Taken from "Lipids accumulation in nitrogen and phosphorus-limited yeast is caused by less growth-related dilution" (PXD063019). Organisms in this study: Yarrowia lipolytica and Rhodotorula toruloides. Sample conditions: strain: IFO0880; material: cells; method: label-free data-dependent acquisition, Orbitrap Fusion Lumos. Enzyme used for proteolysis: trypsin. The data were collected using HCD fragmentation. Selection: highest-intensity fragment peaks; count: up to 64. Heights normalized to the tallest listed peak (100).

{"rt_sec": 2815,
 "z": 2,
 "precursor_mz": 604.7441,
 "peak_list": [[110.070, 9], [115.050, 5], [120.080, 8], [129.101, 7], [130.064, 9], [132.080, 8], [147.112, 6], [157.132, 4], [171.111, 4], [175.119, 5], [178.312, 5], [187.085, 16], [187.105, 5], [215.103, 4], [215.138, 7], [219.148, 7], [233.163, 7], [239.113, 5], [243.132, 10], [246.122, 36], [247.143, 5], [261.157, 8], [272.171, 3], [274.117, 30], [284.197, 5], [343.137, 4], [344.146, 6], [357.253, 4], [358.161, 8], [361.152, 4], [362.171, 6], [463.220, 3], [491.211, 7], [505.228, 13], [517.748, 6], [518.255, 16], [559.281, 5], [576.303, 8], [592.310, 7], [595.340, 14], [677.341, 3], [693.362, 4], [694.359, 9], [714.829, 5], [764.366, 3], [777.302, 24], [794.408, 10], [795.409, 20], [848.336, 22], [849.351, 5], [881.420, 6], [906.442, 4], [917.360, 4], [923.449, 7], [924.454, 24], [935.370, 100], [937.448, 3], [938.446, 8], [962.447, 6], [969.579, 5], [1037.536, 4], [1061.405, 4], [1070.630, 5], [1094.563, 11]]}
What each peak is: y1 +R 175.119, y6 777.302, y7 +A 848.336, y8 +S 935.370, b2 +SW 274.117, b3 +S 361.152, y8-H2O 917.360, b3-H2O 343.137, a2 246.122
Best candidate: SWSAGDAC[Nethylmaleimide]MR
Confidence: high
Calculated monoisotopic mass: 1207.4750 Da | Precursor error: -1.1 ppm | Neutral mass: 1207.474 Da